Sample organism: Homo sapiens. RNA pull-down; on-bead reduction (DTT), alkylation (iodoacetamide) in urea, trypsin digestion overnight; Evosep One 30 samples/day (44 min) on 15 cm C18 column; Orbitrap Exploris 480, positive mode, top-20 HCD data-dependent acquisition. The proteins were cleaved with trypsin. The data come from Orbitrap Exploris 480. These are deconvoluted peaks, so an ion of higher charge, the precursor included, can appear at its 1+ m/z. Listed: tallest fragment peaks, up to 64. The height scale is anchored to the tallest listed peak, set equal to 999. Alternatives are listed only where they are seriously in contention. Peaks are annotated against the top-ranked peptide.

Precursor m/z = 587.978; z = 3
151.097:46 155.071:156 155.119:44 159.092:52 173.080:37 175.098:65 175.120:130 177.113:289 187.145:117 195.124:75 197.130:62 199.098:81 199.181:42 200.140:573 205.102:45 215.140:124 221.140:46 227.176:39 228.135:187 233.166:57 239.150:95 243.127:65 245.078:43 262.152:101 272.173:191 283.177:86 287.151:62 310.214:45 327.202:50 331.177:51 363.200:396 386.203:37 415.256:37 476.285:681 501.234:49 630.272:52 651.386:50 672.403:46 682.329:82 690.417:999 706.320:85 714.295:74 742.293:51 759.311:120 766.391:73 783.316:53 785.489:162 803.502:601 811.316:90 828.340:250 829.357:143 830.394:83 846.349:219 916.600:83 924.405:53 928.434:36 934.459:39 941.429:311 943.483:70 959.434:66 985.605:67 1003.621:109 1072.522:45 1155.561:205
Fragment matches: 175.12 y1, 187.15 internal LT-CO, 197.13 internal LT-H2O, 199.18 internal IL-CO, 200.14 a2, 215.14 internal LT, 227.18 internal IL, 228.14 b2, 245.08 internal DE, 262.15 y2, 363.20 y3, 386.20 b4, 415.26 internal SILT, 476.29 y4, 501.23 b5, 630.27 b6, 672.40 y6-H2O, 690.42 y6, 759.31 b7, 785.49 y7-H2O, 803.50 y7, 828.34 b8-H2O, 846.35 b8, 941.43 b9-H2O, 959.43 b9, 985.61 y9-H2O, 1003.62 y9, 1072.52 b10, 1155.56 b11-H2O
Candidate: [+57.0215]-GLGTDEESILTLLTSR
Reliability: 60%
Other possibilities: none close
Observed mass: 1760.912 Da